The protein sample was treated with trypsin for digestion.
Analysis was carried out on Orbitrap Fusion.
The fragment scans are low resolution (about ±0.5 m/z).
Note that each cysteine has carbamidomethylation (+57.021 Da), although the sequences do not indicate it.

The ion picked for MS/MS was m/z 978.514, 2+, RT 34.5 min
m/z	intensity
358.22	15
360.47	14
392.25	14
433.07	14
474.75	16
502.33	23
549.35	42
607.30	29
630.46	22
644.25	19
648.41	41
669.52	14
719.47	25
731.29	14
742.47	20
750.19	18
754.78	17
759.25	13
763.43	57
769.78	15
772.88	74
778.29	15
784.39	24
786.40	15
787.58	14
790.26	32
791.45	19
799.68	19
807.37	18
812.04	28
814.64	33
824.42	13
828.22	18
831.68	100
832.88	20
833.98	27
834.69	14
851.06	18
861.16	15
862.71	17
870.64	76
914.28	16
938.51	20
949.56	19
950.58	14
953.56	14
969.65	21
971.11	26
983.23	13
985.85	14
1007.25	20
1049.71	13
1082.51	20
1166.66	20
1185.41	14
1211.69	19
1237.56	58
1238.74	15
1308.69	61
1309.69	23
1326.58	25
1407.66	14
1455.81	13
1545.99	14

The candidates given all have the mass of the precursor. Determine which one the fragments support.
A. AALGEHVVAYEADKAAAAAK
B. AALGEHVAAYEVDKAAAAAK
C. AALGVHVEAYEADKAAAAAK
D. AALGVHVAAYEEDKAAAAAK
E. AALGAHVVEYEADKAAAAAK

D. Matched fragment ions of the b and y series: 8 for A, 9 for B, 13 for C, 19 for D and 10 for E.

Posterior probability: 99%
Labelled peaks: {"502.33": "y6", "549.35": "b6", "630.46": "y7", "648.41": "b7", "719.47": "b8", "763.43": "b15²⁺", "772.88": "y15²⁺", "851.06": "y17²⁺", "953.56": "b10", "969.65": "prec-H2O²⁺", "1082.51": "b11", "1166.66": "y11", "1211.69": "b12", "1237.56": "y12", "1238.74": "y12 M+1", "1308.69": "y13", "1309.69": "y13 M+1", "1326.58": "b13", "1407.66": "y14"}